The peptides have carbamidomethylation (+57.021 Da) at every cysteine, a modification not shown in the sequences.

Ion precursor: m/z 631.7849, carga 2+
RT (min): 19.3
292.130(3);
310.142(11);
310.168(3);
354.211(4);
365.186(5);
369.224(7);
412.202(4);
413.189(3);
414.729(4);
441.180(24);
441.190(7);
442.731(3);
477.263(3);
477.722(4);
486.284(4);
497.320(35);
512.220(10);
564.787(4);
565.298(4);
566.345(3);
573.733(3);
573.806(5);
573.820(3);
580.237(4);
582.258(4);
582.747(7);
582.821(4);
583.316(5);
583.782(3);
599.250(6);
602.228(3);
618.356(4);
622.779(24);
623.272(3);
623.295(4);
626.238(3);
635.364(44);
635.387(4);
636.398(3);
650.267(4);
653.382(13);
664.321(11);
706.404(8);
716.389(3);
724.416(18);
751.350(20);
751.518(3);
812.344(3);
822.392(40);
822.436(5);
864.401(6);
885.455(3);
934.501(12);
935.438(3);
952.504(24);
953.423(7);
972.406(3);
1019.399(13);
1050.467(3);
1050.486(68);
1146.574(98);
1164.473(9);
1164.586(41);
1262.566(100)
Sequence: [-17.0265]-QTPMASS[+79.9663]PRPK
Chance of being right: 0.99
Mods: cyclisation to pyroglutamate on the N-terminus and phosphorylation on S7 | Formula: C50H84N15O19PS | Calculated mass: 1261.5526 Da | Error: +2.1 ppm | Backbone bonds with an ion: 7 of 10 | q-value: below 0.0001 | Protein: Heterochromatin protein 1-binding protein 3 (HP1BP3, Q5SSJ5) | Residues the ladder does not order: Q1-T2, P8-R9, P10-K11
Peak annotations: b3-H2O 292.130, b3 310.142, a4 413.189, b4 441.180, y4 497.320, b5 512.220, y5-H3PO4 566.345, b6 599.250, parent-H2O(2+) 622.779, parent-NH3(2+) 623.272, y6-H3PO4 653.382, y5 664.321, y7-H3PO4 724.416, y6 751.350, y7 822.392, y9-H3PO4 952.504, y8 953.423, b9 1019.399, y9 1050.486, parent 1262.566

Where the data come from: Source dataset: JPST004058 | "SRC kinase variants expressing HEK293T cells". Organism(s): Homo sapiens. Sample details: strain: HEK293T; material: cell lysate; extract: TiO2 phosphopeptide enrichment; genotype: GFP only (control). Digestion protease: trypsin.